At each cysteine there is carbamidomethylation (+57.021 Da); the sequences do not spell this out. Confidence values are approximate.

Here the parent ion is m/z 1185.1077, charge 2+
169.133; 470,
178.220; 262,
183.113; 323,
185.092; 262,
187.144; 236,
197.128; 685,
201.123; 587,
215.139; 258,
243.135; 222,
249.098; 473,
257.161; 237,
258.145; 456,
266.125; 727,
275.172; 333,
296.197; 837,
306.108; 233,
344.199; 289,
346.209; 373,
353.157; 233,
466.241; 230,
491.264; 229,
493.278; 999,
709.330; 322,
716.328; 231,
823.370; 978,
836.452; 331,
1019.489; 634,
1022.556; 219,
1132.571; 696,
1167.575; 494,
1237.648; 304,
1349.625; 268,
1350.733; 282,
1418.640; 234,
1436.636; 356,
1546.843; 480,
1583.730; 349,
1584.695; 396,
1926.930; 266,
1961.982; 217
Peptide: HQSLNENPVLTNSVTEIFAQK
How sure: secure, 99%
Molecular formula: C103H165N29O35 | Precursor error: -0.6 ppm | Matched intensity: 69% | Bonds covered: 12 of 20 | Source protein: FeS assembly protein SufD (Fjoh_1180, A5FKQ4) | Measured neutral mass: 2368.201 Da | Order taken from the database: H1-Q2, N5-E6, P8-V9, T11-N12, S13-V14, T15-I17, Q20-K21
Ions assigned:
275.17 → y2
346.21 → y3
493.28 → y4
836.45 → y7
1022.56 → y9
1237.65 → y11
1350.73 → y12
1546.84 → y14
266.13 → b2
353.16 → b3
466.24 → b4
709.33 → b6
823.37 → b7
1019.49 → b9
1132.57 → b10
257.16 → y2-H2O
258.15 → y2-NH3
249.10 → b2-NH3
169.13 → int PV-CO
183.11 → int SL-H2O
187.14 → int LT-CO
197.13 → int PV
201.12 → int SL
215.14 → int LT
243.14 → int EI

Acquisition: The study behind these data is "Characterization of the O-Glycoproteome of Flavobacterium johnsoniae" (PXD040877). The sample is from Flavobacterium johnsoniae UW101. Sample details: strain: UW101; extract: SDS-PAGE gel bands, trypsin digest. The proteins underwent trypsin digestion. Mass spectrometer: Orbitrap Fusion Lumos.